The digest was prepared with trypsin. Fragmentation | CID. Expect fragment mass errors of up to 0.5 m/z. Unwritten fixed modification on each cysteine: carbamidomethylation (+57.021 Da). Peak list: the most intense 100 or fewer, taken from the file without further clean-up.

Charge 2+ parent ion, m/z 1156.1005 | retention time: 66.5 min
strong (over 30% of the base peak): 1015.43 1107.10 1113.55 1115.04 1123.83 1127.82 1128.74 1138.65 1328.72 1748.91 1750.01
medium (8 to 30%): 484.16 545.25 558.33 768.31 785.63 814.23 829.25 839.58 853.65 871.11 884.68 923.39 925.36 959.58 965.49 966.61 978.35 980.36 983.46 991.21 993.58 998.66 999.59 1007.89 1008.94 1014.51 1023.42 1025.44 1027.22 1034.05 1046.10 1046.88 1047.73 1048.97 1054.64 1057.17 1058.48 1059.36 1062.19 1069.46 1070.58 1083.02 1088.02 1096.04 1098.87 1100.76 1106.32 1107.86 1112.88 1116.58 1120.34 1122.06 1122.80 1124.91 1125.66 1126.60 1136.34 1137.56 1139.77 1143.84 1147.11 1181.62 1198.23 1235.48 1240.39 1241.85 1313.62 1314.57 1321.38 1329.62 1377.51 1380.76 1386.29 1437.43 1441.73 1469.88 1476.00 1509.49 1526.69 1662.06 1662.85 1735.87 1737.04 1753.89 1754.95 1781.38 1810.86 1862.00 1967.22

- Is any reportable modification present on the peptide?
  No.

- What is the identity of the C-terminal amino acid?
  Lysine [K].

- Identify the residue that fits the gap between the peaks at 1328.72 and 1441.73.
  Difference 113.01, in line with leucine or isoleucine (L/I) (residue mass 113.08).

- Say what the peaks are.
  558.33: y6+, 884.68: y9+ +VQV, 998.66: y10+ +N, 1113.55: y11+ +D, 1328.72: y13+ +SQ, 1441.73: y14+ +L, 1748.91: y17+ +SGY, 1862.00: y18+ +I, 1046.10: y21++ +TGA, 983.46: b10+, 1070.58: b11+ +S, 1313.62: b13+ +QD, 1526.69: b15+ +NV, 1753.89: b17+ +QV, 1810.86: b18+ +G, 545.25: b6-H2O+, 965.49: b10-H2O+, 1181.62: b12-NH3+, 1735.87: b17-H2O+, 1147.11: precursor-H2O++, 1314.57: b13+ isotope, 1329.62: y13+ isotope, 1737.04: b17-H2O+ isotope, 1750.01: y17+ isotope, 1754.95: b17+ isotope

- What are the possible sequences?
  1. YGTGAISGYLSQDNVQVGGVVVK | 0.99

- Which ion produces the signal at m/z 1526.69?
  At m/z 1526.69 the ion is b15+, which denotes the first 15 residues (YGTGAISGYLSQDNV), charge 1+.